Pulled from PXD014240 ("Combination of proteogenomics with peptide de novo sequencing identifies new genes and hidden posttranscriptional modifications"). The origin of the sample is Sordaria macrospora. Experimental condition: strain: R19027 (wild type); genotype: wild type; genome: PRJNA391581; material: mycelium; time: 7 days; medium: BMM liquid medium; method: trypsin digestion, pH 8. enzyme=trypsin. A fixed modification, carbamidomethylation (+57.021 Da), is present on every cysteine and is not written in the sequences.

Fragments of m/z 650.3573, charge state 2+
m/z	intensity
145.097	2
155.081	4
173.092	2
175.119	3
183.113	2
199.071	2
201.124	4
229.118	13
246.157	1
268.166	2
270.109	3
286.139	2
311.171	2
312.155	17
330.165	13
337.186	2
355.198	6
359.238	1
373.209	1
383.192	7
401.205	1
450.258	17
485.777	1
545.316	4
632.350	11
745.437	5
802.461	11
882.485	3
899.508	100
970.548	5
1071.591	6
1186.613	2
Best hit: LDTAPGLSWLAR
Confidence: 0.99
Elemental formula: C59H94N16O17
Calculated monoisotopic mass: 1298.6983 Da
Intensity explained: 95%
Backbone bonds with an ion: 11 of 11
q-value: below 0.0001
Species: Sordaria macrospora
Neutral mass: 1298.700 Da
Labelled peaks:
  145.097 int. TA-CO
  155.081 int. PG
  173.092 int. TA
  175.119 y1
  201.124 a2
  229.118 b2
  246.157 y2
  268.166 int. PGL
  312.155 b3-H2O
  330.165 b3
  355.198 int. PGLS
  359.238 y3
  373.209 a4
  383.192 b4-H2O
  401.205 b4
  450.258 y8++
  485.777 y9++
  545.316 y4
  632.350 y5
  745.437 y6
  802.461 y7
  882.485 y8-NH3
  899.508 y8
  970.548 y9
  1071.591 y10
  1186.613 y11